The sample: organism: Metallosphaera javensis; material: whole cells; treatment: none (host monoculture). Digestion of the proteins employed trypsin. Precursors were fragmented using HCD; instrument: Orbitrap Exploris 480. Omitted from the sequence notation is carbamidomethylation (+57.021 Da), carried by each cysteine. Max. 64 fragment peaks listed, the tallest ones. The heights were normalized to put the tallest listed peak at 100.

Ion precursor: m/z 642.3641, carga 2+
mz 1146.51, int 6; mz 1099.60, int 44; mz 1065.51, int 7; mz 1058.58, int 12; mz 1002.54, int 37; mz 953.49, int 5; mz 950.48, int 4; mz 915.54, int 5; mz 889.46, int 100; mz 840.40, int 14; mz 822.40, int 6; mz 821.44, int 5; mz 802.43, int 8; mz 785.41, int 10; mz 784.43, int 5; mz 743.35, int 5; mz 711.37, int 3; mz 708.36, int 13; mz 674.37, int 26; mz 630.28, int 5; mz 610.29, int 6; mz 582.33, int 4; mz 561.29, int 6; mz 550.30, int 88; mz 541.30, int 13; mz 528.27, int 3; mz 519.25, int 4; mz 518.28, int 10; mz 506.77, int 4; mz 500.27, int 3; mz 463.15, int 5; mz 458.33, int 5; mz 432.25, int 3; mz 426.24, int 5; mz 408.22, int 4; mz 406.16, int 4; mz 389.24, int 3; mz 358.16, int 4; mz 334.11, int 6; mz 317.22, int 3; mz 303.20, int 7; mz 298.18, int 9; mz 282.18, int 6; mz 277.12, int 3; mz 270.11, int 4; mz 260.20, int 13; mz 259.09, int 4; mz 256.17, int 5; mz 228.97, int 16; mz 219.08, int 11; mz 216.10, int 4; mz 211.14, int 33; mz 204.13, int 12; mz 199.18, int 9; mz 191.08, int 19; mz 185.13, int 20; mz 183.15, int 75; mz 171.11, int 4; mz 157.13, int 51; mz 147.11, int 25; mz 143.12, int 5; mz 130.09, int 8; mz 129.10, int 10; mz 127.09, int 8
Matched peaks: y1 +K at 147.11, y2 +I at 260.20, y3 +E at 389.24, y4 +E at 518.28, y6 +GV at 674.37, y7 +Q at 802.43, y8 +S at 889.46, y9 +L at 1002.54, y10 +P at 1099.60, y10^2 at 550.30, b2 +AL at 185.13, b3 +P at 282.18, y1-H2O at 129.10, y1-NH3 at 130.09, y4-H2O at 500.27, y7-H2O at 784.43, y7-NH3 at 785.41, y10-H2O^2 at 541.30, a2 at 157.13, int. LP-CO at 183.15, int. LP at 211.14, int. SQ at 216.10, int. EE at 259.09, int. PLS at 298.18, int. VEE at 358.16, int. PLSQ at 426.24, int. PLSQGV at 582.33
Best candidate: ALPLSQGVEEIK
Estimated probability: 99%
Alternative assignments: n/a
Mods: none; Molecular formula: C57H98N14O19; Share of listed intensity explained: 72%; Bond coverage: 9 of 11; Observed mass: 1282.714 Da